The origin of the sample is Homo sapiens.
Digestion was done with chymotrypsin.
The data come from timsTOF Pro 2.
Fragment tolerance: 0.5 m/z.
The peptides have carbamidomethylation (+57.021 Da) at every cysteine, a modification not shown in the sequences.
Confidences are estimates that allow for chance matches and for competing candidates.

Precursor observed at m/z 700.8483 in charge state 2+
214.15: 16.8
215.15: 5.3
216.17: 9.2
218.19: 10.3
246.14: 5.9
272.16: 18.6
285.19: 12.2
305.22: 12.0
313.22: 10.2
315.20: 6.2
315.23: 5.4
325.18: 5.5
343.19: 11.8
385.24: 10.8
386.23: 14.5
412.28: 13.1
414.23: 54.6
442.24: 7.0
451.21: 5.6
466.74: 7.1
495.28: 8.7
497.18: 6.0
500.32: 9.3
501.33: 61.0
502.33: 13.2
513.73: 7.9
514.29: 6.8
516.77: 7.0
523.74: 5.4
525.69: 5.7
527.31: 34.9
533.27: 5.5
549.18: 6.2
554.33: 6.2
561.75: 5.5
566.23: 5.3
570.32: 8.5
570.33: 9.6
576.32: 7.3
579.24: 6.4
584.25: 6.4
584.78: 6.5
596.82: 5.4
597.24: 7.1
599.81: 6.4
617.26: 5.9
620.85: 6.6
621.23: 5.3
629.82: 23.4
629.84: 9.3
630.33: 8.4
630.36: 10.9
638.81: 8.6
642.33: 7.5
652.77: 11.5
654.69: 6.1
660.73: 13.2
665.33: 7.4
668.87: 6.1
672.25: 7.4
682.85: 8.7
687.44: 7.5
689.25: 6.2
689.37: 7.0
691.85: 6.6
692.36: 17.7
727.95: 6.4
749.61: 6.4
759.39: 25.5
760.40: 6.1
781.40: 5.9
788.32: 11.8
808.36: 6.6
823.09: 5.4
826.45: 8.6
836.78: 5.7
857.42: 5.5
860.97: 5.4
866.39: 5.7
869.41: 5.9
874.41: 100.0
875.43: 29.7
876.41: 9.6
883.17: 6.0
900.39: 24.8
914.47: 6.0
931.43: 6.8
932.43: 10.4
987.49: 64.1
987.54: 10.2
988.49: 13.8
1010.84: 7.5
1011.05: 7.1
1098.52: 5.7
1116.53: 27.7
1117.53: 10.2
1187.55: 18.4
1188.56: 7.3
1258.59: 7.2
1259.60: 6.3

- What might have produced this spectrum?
  AAAAEIDEEPVSKA
Assignment confidence: very high
Next best: none

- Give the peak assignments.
  218.19 -> y2 | 305.22 -> y3 | 501.33 -> y5 | 630.36 -> y6 | 759.39 -> y7 | 874.41 -> y8 | 987.49 -> y9 | 1116.53 -> y10 | 1187.55 -> y11 | 1258.59 -> y12 | 629.82 -> y12++ | 665.33 -> y13++ | 214.15 -> b3 | 285.19 -> b4 | 414.23 -> b5 | 527.31 -> b6 | 642.33 -> b7 | 900.39 -> b9 | 857.42 -> y8-NH3 | 1098.52 -> y10-H2O | 386.23 -> a5 or y4-H2O | 691.85 -> parent-H2O++ | 502.33 -> y5 iso1 | 760.40 -> y7 iso1 | 875.43 -> y8 iso1 | 1117.53 -> y10 iso1 | 1188.56 -> y11 iso1 | 1259.60 -> y12 iso1

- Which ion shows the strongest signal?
  The annotation at m/z 874.41 is y8, which stands for the last 8 residues (DEEPVSKA), charge 1+.

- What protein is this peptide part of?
  Nascent polypeptide-associated complex subunit alpha (NACA, Q13765), residues 54 to 67.

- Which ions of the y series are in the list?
  y2, y3, y5, y6, y7, y8, y9, y10, y11, y12 and y13.

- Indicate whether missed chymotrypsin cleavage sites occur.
  No, none.